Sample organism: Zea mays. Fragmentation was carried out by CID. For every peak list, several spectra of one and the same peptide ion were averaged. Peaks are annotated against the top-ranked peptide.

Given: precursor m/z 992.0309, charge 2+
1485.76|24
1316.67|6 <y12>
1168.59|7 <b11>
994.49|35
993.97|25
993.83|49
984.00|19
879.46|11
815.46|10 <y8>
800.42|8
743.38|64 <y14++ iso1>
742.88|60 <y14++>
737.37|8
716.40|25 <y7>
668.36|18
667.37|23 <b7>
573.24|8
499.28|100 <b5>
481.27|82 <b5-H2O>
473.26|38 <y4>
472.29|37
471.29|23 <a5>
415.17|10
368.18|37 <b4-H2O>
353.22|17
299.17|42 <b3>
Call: VQASIPAN[Deamidated]TWVVSGVPQTK, very likely
Modified residues: deamidation on N8; Calculated monoisotopic mass: 1982.0473 Da; Intensity explained: 66%; Residues whose order the peaks leave open: V1-A3, S4-I5, P6-A7, N8-V11, S13-V15, P16-K19